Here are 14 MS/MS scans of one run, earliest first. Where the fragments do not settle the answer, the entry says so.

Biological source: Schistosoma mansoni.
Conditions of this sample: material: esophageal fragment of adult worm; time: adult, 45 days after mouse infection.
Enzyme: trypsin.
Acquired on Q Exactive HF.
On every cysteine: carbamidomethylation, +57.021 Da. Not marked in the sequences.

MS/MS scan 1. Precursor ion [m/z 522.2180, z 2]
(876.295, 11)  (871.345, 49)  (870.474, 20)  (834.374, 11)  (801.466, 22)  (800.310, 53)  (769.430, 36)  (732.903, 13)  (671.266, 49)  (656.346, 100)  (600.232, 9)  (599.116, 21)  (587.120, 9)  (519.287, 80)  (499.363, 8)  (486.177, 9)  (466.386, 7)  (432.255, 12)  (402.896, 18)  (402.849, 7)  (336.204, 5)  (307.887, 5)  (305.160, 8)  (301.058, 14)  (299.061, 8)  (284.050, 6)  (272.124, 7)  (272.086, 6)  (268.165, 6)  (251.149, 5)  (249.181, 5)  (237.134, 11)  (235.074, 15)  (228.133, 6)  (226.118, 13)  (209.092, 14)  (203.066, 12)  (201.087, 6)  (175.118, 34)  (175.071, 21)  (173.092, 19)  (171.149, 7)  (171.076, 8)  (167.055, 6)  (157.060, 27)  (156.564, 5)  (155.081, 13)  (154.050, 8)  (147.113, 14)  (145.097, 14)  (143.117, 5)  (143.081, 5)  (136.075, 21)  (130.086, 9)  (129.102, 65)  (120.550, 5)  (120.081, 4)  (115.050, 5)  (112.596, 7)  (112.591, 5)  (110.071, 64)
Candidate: unknown
Some peaks fit a peptide that may have been co-isolated: SDSM[Oxidation]ASTTLHSSLGR [z=3] - y1 175.118, b2 203.066, y4 432.255, y5 519.287, y6 656.346, y7 769.430, y8 870.474

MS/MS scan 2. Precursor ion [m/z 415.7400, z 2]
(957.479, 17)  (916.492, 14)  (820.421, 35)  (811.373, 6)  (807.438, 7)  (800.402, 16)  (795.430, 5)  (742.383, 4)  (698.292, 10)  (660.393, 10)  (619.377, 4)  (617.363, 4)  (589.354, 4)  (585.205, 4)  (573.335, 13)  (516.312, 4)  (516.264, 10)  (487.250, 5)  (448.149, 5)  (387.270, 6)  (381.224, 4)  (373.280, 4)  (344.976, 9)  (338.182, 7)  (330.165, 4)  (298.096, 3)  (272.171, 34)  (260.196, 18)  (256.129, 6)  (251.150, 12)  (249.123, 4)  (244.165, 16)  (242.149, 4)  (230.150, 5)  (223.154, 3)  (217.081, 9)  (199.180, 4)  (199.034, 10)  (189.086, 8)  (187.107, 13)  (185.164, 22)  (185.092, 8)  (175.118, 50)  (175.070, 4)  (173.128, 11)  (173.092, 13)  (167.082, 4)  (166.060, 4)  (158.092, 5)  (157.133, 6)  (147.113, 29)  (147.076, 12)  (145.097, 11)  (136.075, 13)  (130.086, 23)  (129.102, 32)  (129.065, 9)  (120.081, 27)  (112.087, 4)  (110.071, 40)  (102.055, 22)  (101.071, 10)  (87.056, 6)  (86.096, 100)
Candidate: unidentified
Some peaks fit a peptide that may have been co-isolated: SSIHCASEILK [z=3] - y1 147.113, b2 175.070, y2 260.196, y3 373.280, y5 589.354, y6 660.393, y7 820.421, y8 957.479

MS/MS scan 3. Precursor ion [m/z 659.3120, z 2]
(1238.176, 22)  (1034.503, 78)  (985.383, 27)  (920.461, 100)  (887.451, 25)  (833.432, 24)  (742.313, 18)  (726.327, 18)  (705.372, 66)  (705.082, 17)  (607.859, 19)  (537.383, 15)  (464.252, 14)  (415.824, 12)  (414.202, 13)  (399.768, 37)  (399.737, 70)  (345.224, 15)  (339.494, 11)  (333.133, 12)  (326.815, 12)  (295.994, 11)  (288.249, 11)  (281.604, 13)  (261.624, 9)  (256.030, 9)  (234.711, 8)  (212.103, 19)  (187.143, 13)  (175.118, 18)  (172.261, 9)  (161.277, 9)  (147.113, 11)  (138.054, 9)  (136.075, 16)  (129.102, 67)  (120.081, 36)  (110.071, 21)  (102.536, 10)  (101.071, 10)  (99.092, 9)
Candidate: ADPNSQSCLGLR
Probability correct: 95%
Modifications: only the fixed ones; Matched intensity: 33%; Backbone bonds with an ion: 6 of 11; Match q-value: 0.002; Protein: Putative talin (A0A3Q0KS78)
Annotation:
y8: 920.461
y9: 1034.503
y6: 705.372
y7: 833.432
y1: 175.118
y3: 345.224
immonium Q: 101.071

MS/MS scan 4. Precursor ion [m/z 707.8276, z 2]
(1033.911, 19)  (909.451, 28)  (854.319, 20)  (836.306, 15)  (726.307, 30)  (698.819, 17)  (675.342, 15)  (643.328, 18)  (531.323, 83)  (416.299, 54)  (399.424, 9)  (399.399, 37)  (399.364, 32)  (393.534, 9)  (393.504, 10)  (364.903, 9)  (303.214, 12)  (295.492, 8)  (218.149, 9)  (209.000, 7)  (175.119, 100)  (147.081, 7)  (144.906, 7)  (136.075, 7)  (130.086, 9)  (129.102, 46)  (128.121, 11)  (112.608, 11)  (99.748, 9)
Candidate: unassigned

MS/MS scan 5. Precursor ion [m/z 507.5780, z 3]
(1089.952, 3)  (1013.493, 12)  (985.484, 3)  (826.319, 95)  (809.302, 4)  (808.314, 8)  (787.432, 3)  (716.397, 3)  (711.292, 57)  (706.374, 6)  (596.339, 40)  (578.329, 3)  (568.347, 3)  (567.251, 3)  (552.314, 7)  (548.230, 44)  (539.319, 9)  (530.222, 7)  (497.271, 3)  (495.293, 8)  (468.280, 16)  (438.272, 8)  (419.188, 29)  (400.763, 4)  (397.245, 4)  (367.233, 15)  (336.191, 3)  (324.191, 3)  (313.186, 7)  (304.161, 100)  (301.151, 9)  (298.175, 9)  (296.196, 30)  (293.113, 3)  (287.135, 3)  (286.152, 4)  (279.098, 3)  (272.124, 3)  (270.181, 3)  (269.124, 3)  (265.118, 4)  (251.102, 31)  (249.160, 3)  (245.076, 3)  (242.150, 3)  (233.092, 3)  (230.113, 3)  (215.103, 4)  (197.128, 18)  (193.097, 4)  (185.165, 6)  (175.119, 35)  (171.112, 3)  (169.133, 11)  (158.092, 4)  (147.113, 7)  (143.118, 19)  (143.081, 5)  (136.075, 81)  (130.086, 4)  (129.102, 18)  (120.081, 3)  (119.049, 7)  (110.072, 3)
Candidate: unidentified

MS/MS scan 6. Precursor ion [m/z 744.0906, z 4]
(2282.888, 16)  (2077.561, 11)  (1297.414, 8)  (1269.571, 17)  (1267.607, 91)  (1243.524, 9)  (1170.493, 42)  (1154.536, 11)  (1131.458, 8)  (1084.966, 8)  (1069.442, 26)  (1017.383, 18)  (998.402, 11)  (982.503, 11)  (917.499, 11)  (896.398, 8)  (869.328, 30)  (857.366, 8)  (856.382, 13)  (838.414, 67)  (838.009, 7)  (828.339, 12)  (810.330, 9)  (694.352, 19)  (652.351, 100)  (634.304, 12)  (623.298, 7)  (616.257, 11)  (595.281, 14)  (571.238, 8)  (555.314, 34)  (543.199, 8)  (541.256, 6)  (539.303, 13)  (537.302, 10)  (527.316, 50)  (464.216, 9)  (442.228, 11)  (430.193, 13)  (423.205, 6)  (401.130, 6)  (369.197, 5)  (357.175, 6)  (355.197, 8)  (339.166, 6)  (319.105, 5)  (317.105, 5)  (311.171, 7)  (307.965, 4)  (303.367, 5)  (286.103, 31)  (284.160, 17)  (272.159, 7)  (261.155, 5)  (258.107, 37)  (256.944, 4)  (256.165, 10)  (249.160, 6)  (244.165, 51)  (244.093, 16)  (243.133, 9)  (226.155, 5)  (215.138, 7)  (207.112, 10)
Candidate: unknown

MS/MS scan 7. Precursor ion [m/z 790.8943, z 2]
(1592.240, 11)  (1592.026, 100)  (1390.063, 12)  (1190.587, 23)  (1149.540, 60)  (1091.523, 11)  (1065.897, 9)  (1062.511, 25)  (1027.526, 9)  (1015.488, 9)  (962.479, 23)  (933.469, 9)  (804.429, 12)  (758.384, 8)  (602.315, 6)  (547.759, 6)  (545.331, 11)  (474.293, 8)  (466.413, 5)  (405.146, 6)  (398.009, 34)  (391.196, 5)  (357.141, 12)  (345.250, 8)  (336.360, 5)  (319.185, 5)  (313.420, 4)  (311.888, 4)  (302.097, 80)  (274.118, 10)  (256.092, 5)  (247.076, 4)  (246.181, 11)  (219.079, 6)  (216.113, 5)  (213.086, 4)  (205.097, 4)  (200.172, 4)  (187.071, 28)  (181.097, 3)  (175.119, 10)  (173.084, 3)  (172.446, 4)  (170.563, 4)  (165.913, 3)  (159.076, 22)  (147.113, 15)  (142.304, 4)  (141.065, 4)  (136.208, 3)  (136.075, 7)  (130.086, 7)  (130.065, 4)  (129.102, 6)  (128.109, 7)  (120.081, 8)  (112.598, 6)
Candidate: FGSVVETESEVELR
Probability correct: 80%
Runners-up: none of these [20%]
Annotation:
y10: 1190.587
y8: 962.479
y9: 1091.523
y1: 175.119
b3-H2O: 274.118
immonium F: 120.081
b4: 391.196
b2: 205.097

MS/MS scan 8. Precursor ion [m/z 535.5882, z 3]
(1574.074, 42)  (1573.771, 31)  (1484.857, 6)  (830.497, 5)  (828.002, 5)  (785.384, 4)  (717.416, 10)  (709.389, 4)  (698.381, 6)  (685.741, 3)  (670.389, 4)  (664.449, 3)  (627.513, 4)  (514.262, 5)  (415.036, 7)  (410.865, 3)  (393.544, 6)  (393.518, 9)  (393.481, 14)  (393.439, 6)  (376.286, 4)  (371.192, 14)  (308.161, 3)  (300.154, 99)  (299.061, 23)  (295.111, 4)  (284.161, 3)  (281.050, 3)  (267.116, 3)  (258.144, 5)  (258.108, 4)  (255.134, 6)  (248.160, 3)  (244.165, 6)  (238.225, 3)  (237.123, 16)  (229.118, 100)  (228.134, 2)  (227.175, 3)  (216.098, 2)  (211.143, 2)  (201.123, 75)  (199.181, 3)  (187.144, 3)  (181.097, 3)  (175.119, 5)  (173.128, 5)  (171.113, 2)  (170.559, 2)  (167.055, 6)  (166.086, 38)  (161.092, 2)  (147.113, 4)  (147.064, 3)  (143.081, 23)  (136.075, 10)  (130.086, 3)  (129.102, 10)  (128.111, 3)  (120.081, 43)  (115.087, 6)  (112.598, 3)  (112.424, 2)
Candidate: no confident match

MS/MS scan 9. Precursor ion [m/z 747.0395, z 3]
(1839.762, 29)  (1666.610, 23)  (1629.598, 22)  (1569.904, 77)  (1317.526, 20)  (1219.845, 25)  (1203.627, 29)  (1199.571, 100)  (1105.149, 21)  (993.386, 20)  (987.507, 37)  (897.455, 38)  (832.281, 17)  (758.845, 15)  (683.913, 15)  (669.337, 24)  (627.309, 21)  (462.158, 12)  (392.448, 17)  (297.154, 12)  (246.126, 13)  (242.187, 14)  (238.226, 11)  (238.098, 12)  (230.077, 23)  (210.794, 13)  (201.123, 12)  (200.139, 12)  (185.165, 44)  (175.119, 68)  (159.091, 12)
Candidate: no peptide assigned

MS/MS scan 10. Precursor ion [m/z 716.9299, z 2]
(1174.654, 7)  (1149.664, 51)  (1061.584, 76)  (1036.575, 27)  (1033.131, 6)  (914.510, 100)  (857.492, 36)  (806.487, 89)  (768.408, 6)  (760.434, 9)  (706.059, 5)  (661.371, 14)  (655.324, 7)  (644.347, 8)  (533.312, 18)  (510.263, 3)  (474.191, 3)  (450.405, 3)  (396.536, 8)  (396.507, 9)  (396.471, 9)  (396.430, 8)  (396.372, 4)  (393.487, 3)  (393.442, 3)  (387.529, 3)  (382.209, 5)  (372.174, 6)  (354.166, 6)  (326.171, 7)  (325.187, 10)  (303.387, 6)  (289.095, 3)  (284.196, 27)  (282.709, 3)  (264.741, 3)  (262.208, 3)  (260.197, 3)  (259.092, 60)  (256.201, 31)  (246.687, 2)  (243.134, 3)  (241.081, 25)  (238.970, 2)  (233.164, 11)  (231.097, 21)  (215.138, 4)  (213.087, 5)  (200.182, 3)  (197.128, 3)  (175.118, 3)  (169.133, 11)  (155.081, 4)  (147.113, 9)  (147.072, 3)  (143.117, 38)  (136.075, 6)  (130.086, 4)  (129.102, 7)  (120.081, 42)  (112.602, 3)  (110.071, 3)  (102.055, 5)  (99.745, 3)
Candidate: no reliable match
Some peaks fit a peptide that may have been co-isolated: EEIFGPVQCILK [z=2] - y1 147.113, b2 259.092, y2 260.197, b3 372.174, y4 533.312, y5 661.371, y6 760.434, y7 857.492, y8 914.510, y9 1061.584

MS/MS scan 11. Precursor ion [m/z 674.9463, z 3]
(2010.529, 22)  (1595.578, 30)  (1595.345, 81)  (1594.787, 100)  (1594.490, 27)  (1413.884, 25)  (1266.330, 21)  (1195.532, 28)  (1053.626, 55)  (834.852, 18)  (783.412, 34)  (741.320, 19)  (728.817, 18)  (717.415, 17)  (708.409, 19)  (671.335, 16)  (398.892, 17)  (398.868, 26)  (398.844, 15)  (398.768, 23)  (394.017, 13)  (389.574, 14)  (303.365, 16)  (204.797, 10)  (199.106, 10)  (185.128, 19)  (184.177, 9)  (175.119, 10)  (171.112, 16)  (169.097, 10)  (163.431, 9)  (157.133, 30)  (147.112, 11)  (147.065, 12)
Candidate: unidentified

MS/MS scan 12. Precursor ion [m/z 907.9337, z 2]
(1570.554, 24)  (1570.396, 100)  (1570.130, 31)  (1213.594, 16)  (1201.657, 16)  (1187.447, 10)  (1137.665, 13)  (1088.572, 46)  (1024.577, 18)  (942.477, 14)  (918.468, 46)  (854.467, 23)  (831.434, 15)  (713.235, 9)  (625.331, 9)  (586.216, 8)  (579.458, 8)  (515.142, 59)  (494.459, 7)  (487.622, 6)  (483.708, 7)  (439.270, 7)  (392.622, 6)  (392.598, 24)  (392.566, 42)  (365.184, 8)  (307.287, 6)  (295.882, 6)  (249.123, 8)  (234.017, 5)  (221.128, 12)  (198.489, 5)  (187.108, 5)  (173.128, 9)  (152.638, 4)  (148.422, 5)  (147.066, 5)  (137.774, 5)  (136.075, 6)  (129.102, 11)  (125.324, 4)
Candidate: no confident match

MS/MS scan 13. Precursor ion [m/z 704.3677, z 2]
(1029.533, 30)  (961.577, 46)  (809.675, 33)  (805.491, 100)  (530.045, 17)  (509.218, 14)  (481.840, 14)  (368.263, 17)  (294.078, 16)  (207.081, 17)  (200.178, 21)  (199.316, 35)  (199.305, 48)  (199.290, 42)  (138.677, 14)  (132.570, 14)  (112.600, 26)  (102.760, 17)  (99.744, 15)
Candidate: unknown

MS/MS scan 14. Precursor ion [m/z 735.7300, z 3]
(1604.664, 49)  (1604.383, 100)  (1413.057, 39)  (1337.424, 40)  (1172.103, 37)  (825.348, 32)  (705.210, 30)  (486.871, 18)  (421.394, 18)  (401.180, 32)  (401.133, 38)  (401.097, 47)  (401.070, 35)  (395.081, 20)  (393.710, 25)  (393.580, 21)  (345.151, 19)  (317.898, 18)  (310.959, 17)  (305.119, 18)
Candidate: no peptide assigned